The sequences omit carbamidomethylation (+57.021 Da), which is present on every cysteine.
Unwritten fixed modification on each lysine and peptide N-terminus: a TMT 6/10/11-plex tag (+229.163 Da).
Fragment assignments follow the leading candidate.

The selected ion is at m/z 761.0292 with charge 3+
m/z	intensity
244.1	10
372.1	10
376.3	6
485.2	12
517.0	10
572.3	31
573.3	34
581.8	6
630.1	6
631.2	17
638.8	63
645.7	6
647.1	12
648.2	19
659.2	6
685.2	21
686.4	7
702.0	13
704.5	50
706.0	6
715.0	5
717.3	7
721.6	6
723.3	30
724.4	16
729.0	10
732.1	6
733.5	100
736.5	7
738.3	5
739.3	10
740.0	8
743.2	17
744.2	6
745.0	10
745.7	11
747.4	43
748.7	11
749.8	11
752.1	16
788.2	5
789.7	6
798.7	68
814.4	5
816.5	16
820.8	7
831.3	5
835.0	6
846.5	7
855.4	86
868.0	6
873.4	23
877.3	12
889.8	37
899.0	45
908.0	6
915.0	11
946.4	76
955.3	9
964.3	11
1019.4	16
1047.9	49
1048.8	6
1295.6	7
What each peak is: 244.1 y3, 372.1 y4, 485.2 y5, 572.3 y6, 631.2 b3, 648.2 b9++, 685.2 y7, 686.4 y7 isotope, 704.5 b10++, 733.5 b11++, 789.7 b12-H2O++, 798.7 b12++, 816.5 y8, 846.5 b13-H2O++, 855.4 b13++, 873.4 y9, 877.3 b5, 889.8 b14-H2O++, 899.0 b14++, 946.4 b15-H2O++ or b6-H2O, 955.3 b15++, 964.3 b6, 1019.4 b16++, 1047.9 b17++, 1295.6 b9
First choice: CQLMDSSEDLGMLSIQGPA, 99%
PTMs: only the fixed ones
Elemental formula: C91[13C]4H158N23[15N]O34S3
Theoretical neutral mass: 2280.0639 Da
Error: +0.8 ppm
Backbone bonds with an ion: 12 of 18
Source protein: Sarcosine dehydrogenase, mitochondrial (Sardh, Q99LB7)
Protein positions: 672-690
Taxon: Mus musculus
Neutral mass: 2280.066 Da
Peptide ends: one end was not made by the enzyme

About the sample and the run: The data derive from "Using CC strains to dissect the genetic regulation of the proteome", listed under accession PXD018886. The material is from Mus musculus. Digestion enzyme: trypsin. These are CID spectra acquired on Orbitrap Fusion Lumos. The fragment scans are low resolution (about ±0.5 m/z).